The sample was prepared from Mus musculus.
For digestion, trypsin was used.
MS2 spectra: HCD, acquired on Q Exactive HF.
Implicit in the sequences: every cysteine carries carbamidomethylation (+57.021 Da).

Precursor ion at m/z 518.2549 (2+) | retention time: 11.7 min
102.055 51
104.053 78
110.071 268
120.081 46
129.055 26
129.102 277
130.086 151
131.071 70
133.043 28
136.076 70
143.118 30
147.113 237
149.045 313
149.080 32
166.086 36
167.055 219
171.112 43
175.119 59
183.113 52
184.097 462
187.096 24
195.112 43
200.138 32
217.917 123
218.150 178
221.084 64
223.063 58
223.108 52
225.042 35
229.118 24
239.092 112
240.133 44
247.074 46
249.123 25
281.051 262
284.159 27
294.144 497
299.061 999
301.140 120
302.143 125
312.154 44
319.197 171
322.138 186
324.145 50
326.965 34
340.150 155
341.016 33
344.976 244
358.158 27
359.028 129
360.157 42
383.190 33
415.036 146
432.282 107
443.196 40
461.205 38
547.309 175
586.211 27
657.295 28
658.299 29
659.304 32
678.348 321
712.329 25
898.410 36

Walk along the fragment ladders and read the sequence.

Precursor: m/z 518.2549; charge: 2+; neutral mass: 1034.495 Da.

y ladder, starting at 19.018 for water plus a proton, read from the C-terminus:
y1 147.113: +128.095 = K
y2 218.150: +71.037 = A
y3 319.197: +101.047 = T
y4 432.282: +113.085 = L/I
y5 547.309: +115.027 = D
y6 678.348: +131.039 = M
Remaining mass between the last y ion and MH+: 357.15 = a gap, left open

From these steps alone: {357.15}MDLTAK. Read L as L or I.

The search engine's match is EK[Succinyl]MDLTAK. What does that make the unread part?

357.15 Da is EK[Succinyl], whose residues add up to 357.154.
Total: 1034.495 Da calculated, 1034.495 Da from the precursor.

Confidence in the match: 0.99
Explained peaks:
y1 +K	147.113
y2 +A	218.150
y3 +T	319.197
y4 +L	432.282
y5 +D	547.309
y6 +M	678.348
b2 +EK[Succinyl]	358.158
y1-H2O	129.102
y1-NH3	130.086
y2-H2O	200.138
b2-H2O	340.150
b4-H2O	586.211
a1	102.055
a3	461.205
internal-MDL	360.157
Imm-M	104.053